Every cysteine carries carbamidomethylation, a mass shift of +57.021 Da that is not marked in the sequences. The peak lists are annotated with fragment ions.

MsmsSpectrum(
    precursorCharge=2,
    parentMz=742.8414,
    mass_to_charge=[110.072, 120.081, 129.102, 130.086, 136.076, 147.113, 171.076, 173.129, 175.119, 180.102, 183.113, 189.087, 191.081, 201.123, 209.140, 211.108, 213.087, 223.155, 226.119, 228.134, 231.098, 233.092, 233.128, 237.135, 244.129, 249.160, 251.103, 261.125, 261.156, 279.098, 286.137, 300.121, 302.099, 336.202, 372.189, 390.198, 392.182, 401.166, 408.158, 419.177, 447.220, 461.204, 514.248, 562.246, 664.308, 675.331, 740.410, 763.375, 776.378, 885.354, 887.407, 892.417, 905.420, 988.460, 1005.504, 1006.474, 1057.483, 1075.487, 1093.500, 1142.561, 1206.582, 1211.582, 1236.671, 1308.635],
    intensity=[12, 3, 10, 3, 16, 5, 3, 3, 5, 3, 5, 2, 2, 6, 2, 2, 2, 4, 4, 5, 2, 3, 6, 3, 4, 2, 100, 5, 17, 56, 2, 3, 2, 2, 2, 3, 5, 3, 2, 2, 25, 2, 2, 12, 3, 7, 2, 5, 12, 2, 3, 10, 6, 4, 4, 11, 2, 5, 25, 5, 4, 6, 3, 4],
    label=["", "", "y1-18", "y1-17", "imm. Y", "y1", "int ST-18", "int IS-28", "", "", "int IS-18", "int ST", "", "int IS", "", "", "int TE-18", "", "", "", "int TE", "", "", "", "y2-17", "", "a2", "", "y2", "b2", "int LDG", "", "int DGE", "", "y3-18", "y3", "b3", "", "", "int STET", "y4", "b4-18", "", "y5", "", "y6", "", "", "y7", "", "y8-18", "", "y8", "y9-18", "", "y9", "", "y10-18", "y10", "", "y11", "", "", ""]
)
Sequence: DYISTETLDGENK, 99%
Theoretical neutral mass: 1483.6678 Da; Share of listed intensity explained: 75%; Order not fixed by the main ion series: D1-Y2

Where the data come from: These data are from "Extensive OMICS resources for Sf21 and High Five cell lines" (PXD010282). Organisms in this study: Spodoptera frugiperda and Trichoplusia ni. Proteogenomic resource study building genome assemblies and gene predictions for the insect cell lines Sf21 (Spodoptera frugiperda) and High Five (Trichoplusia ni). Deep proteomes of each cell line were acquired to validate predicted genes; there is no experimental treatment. Experimental condition: strain: Sf21; material: cells; extract: tryptic peptides, high pH reversed-phase prefractionated; method: MaxQuant Andromeda peak list, HCD FTMS. The enzyme used for digestion was trypsin. Peaks come from MaxQuant's processed lists, in which most multiply charged fragments are given as 1+.